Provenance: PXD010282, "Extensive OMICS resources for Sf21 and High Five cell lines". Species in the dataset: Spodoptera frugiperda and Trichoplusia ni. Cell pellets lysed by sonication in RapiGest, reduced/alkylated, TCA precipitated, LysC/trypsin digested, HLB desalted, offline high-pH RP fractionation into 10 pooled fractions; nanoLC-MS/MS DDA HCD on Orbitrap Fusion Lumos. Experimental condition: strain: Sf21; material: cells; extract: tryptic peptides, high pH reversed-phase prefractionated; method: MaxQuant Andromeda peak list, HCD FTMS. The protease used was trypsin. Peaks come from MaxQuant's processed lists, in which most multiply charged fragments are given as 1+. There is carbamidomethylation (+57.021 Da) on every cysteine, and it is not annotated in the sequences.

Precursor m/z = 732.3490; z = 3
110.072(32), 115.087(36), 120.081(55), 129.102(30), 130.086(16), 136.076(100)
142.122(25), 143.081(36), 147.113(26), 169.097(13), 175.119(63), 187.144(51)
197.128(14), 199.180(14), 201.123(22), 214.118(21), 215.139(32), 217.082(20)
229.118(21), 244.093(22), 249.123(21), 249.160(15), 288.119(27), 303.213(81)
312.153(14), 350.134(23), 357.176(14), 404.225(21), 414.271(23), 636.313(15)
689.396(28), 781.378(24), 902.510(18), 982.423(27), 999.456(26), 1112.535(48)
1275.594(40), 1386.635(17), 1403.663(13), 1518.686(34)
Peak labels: 175.119 y1 | 303.213 y2 | 781.378 y6 | 999.456 y7 | 1112.535 y8 | 1275.594 y9 | 1403.663 y10 | 1518.686 y11 | 215.139 b2 | 982.423 y7-NH3 | 1386.635 y10-NH3 | 197.128 b2-H2O | 312.153 b3-H2O | 187.144 a2 | 201.123 int. LD-CO | 217.082 int. TD | 229.118 int. LD | 244.093 int. DQ | 288.119 int. TDA | 350.134 int. DAY | 357.176 int. LDQ | 136.076 imm Y
Assignment: ITDAYLDQYLW(diox)YEADKR [0.90]
Molecular formula: C100H143N23O33 | Monoisotopic mass: 2194.0219 Da | Matched intensity: 62% | Precursor neutral mass: 2194.025 Da | Order taken from the database: I1-T2, D3-L6, Y12-D15